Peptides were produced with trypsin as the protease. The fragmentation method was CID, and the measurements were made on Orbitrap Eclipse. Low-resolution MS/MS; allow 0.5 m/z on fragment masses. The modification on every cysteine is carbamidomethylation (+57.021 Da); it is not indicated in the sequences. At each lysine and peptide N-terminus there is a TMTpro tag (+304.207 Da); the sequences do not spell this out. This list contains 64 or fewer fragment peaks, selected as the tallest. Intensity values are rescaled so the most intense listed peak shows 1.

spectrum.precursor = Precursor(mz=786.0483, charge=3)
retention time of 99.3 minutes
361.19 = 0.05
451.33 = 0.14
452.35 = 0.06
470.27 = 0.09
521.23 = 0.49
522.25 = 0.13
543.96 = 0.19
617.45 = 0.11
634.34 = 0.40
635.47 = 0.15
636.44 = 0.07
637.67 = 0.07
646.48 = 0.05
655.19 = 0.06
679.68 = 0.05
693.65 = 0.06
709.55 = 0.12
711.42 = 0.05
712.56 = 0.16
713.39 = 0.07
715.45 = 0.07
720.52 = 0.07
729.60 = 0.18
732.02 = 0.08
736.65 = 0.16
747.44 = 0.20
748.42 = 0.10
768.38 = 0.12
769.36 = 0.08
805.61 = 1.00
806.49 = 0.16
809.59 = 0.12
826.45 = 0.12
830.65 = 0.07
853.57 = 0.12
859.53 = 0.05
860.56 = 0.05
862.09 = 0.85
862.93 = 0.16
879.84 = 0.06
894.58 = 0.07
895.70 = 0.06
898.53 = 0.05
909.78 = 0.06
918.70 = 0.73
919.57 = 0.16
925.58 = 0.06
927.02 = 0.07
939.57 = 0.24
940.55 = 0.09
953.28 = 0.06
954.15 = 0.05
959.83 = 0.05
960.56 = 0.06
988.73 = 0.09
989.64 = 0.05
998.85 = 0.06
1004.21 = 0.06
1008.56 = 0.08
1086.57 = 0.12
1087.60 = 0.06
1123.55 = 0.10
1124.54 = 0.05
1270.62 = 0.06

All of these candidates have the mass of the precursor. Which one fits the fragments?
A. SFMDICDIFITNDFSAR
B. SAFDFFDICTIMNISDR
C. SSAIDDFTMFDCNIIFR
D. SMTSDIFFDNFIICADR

Choice D, SMTSDIFFDNFIICADR.

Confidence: very high, 99%
Assignments: 361.19 = y3 | 470.27 = b6++ | 521.23 = y4 | 522.25 = y4 isotope | 543.96 = b7++ | 617.45 = b8++ | 634.34 = y5 | 635.47 = y5 isotope | 709.55 = y11++ | 711.42 = b4 | 732.02 = b10++ | 747.44 = y6 | 748.42 = y6 isotope | 805.61 = b11++ | 826.45 = b5 | 862.09 = b12++ | 894.58 = y7 | 918.70 = b13++ | 939.57 = b6 | 940.55 = b6 isotope | 1008.56 = y8 | 1086.57 = b7 | 1087.60 = b7 isotope | 1123.55 = y9 | 1124.54 = y9 isotope | 1270.62 = y10